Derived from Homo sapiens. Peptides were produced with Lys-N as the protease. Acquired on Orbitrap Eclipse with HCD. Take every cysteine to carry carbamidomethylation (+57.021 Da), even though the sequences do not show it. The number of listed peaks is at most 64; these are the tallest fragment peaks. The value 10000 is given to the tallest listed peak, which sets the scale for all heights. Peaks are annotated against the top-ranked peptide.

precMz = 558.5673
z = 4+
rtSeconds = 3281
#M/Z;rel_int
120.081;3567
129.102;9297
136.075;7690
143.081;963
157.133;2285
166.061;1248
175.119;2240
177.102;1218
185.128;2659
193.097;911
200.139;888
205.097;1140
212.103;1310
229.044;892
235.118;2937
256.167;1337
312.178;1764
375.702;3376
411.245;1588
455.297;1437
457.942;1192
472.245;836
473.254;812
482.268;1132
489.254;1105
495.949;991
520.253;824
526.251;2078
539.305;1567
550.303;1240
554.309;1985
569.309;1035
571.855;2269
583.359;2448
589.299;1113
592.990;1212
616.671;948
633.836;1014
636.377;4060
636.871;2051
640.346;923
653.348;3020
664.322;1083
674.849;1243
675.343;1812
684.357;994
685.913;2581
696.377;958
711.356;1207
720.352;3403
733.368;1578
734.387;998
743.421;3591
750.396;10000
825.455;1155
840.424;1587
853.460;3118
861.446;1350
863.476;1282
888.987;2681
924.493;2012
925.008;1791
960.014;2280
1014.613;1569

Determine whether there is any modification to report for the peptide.
No, none to report.

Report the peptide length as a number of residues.
The peptide has 21 residues.

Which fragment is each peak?
136.075 = immonium Y | 636.377 = y11^2 | 743.421 = y13^2 | 853.460 = y15^2 | 888.987 = y16^2 | 685.913 = y12^2 | 583.359 = b7 | 960.014 = y18^2 | 571.855 = y10^2 | 924.493 = y17^2 | 554.309 = parent-17^4 | 1014.613 = y9 | 455.297 = b5 | 861.446 = b9 | 256.167 = internal ALA | 550.303 = y14^3 | 592.990 = y16^3 | 569.309 = y15^3 | 495.949 = y13^3 | 616.671 = y17^3 | 640.346 = y18^3 | 200.139 = b2 | 472.245 = b10-17^2

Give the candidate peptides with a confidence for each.
KALAAAGYDVEKNNSRIKLGL
P(correct): 85%
Alternative assignments: KALAAAGYDVEKNNSRIKLGI (prob. 15%)
Leucine and isoleucine cannot be told apart here.
Probable co-eluting peptide: KDIDKQYVGFATLPNQVHR (4+, m/z 558.05): 175.119 = y1 | 312.178 = y2 | 411.245 = y3 | 539.305 = y4 | 653.348 = y5 | 750.396 = y6